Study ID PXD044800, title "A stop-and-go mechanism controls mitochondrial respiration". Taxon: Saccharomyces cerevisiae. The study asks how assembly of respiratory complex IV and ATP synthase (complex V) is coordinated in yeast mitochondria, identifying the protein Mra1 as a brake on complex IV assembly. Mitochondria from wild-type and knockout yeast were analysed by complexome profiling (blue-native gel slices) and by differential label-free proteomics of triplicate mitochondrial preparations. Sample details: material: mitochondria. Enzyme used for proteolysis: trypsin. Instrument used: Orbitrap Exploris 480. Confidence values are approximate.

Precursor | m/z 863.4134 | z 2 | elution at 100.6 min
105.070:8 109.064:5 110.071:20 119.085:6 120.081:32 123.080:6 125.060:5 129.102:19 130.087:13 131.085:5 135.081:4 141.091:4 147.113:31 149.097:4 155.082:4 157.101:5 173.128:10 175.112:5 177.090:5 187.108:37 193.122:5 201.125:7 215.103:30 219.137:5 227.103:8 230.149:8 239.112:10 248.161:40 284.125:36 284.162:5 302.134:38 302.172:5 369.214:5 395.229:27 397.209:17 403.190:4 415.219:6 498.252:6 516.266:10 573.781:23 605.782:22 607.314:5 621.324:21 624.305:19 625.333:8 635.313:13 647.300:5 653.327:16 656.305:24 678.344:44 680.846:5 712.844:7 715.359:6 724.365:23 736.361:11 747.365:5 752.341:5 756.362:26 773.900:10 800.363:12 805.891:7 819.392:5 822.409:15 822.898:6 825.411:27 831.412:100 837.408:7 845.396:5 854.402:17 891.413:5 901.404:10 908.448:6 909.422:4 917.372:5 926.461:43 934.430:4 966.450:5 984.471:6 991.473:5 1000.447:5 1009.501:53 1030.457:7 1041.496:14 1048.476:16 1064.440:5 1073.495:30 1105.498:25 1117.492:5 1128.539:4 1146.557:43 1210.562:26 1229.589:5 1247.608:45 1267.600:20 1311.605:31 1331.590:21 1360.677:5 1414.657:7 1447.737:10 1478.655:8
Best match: DVSITHM(ox)TFGPEFTK (firm, 99%)
Explained intensity: 87%
Backbone bonds with an ion: 13 of 14
Protein: Prohibitin-1 (PHB1, P40961)
Position in protein: 169-183
Protein's organism: Saccharomyces cerevisiae
Termini: one end was not made by the enzyme
Identified fragments: 110.071 -> immonium H; 120.081 -> immonium F; 129.102 -> y1-H2O; 130.087 -> y1-NH3; 147.113 -> y1; 155.082 -> GP internal; 173.128 -> SI-CO internal; 187.108 -> a2; 201.125 -> SI internal; 215.103 -> b2; 227.103 -> PE internal; 230.149 -> y2-H2O; 239.112 -> TH internal; 248.161 -> y2; 284.125 -> b3-H2O; 284.162 -> SIT-H2O internal; 302.134 -> b3; 302.172 -> SIT internal; 395.229 -> y3; 397.209 -> b4-H2O; 415.219 -> b4; 498.252 -> b5-H2O; 516.266 -> b5; 573.781 -> y10-CH4SO(2+); 605.782 -> y10(2+); 621.324 -> y5; 624.305 -> y11-CH4SO(2+); 625.333 -> a6; 635.313 -> b6-H2O; 647.300 -> y11-H2O(2+); 653.327 -> b6; 656.305 -> y11(2+); 678.344 -> y6; 680.846 -> y12-CH4SO(2+); 712.844 -> y12(2+); 724.365 -> y13-CH4SO(2+); 736.361 -> b7-CH4SO; 747.365 -> y13-H2O(2+); 756.362 -> y13(2+); 773.900 -> y14-CH4SO(2+); 800.363 -> b7; 805.891 -> y14(2+); 825.411 -> y7; 831.412 -> precursor-CH4SO(2+); 837.408 -> b8-CH4SO; 854.402 -> precursor-H2O(2+); 901.404 -> b8; 908.448 -> y8-H2O; 926.461 -> y8; 984.471 -> b9-CH4SO; 1009.501 -> y9-CH4SO; 1030.457 -> b9-H2O; 1041.496 -> b10-CH4SO; 1048.476 -> b9; 1073.495 -> y9; 1105.498 -> b10; 1146.557 -> y10-CH4SO; 1210.562 -> y10; 1247.608 -> y11-CH4SO; 1267.600 -> b12-CH4SO; 1311.605 -> y11; 1331.590 -> b12; 1414.657 -> b13-CH4SO; 1478.655 -> b13